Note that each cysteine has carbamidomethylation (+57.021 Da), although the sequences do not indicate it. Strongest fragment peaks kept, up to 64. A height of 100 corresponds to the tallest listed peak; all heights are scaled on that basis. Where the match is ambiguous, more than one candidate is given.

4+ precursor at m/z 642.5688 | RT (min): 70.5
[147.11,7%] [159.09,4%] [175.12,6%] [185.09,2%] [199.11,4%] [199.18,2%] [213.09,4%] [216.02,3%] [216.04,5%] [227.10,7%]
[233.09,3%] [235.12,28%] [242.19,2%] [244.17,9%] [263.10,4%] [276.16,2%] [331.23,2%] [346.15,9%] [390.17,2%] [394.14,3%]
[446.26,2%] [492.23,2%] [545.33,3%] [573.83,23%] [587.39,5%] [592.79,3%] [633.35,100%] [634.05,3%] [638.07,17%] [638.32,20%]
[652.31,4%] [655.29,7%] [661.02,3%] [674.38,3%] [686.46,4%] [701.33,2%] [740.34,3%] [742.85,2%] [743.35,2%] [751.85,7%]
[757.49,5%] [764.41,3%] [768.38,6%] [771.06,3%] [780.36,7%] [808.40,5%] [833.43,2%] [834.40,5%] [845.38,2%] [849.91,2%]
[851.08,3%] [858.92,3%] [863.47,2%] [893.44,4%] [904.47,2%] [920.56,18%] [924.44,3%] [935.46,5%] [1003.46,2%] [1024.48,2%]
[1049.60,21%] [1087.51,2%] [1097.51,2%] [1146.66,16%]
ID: QESNEYRRQVQTLTCEVDALK (0.90)
PTMs: only the fixed ones | Precursor error: +0.6 ppm | Matched intensity: 19% | Backbone bonds with an ion: 7 of 20 | Protein match: Vimentin (VIM, P48616) | Protein positions: 314-334 | Measured neutral mass: 2566.246 Da | Order not shown by the fragments: Q1-L13, A19-L20
Explained peaks:
precursor-NH3++++: 638.32
precursor-H2O++++: 638.07
y1+: 147.11
b12-NH3++: 751.85
y7+: 834.40
y8+: 935.46
b13-NH3++: 808.40
b14-NH3++: 858.92
y5+: 545.33
y6+: 674.38
y2-H2O+: 242.19
b11-NH3++: 701.33
y3+: 331.23
y4+: 446.26
b16-NH3++: 1003.46
Probable co-eluting peptide: HPEYAVSVLLR, charge 2, m/z 642.36; its peaks: y1+ 175.12, b2+ 235.12, y5+ 587.39, y6+ 686.46, y7+ 757.49, y8+ 920.56, y9+ 1049.60, y10+ 1146.66

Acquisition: The biological source of the sample is Bos taurus. Holstein bull calves were fed a high or moderate plane of nutrition for the first 12 weeks of life. Testes parenchyma proteomes were compared to see how early life nutrition affects testicular development. Proteins were proteolysed with trypsin. The instrument was Q Exactive, and the fragmentation method was HCD.